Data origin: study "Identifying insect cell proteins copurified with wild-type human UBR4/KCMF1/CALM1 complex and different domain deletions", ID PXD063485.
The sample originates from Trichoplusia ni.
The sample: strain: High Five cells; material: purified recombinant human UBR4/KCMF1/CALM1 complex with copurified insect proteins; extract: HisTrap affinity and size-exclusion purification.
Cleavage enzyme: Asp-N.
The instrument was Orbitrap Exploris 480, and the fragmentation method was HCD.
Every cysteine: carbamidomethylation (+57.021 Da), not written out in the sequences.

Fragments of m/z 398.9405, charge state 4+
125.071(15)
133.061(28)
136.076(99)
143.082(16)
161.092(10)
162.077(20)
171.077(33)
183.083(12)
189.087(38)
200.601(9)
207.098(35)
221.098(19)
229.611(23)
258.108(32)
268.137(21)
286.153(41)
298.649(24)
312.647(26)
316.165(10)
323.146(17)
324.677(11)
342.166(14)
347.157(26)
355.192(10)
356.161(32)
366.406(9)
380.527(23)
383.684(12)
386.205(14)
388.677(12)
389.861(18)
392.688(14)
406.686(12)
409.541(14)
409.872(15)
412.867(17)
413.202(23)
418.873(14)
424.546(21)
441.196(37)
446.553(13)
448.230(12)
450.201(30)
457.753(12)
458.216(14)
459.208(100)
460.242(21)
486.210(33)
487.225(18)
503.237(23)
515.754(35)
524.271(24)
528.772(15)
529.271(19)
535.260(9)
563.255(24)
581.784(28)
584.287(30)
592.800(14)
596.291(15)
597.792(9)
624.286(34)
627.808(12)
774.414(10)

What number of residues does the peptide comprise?
13 residues.

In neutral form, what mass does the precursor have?
1591.733 Da, which is the difference m/z − 1.00728 multiplied by 4.

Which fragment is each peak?
y(2) +TS at 207.098 | y(8)++ at 459.208 | y(9)++ +I at 515.754 | b(3)++ +DQR at 200.601 | b(4) +Y at 563.255 | b(8)++ at 524.271 | b(9)++ +D at 581.784 | y(2)-H2O at 189.087 | y(8)-H2O++ at 450.201 | a(4) at 535.260 | int(QRY) at 448.230 | int(TNRD) at 487.225 | Y immonium at 136.076

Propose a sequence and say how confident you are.
- DQRYITNRDHSTS (prob. 0.99)